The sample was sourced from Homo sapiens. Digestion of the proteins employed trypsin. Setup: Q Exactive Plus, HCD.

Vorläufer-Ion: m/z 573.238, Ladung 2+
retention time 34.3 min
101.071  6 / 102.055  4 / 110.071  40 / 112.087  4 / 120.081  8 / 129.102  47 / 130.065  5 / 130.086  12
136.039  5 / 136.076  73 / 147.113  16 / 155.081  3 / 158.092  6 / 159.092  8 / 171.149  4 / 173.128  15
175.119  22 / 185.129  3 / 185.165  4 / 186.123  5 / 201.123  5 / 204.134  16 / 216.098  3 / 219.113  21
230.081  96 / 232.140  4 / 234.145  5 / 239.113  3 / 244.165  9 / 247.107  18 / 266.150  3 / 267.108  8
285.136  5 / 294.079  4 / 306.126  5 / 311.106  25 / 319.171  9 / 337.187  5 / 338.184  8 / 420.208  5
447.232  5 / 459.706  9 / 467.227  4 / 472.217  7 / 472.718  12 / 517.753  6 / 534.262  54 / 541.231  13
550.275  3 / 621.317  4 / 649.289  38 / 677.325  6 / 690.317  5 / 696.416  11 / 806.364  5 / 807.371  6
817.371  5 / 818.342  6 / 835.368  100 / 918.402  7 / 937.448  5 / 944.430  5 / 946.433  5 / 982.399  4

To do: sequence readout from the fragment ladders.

Precursor neutral mass is 1144.461 Da (m/z 573.238, charge state 2+).

y series from the C-terminal end, starting value H2O + H+ (19.018):
y1 175.119: +156.101 = R
y2 232.140: +57.021 = G
y3 319.171: +87.031 = S
y4 447.232: +128.061 = Q
y5 534.262: +87.030 = S
y6 649.289: +115.027 = D
y7 835.368: +186.079 = W
y8 982.399: +147.031 = M(+15.99)
From the end of the y ladder to the whole peptide (MH+): 163.07 = Y

It matches YM(ox)WDSQSGR, which is 1144.461 Da by calculation.

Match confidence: confident, 99%
Matched peaks: Imm-Q (101.07); Imm-R-NH3 (112.09); Imm-Y (136.08); y1-NH3 (158.09); Imm-W (159.09); y1 (175.12); internal SQ (216.10); y2 (232.14); b2-CH4SO (247.11); b2 (311.11); y3 (319.17); y4 (447.23); y5 (534.26); y6 (649.29); y7-NH3 (818.34); y7 (835.37); y8-CH4SO (918.40); y8 (982.40)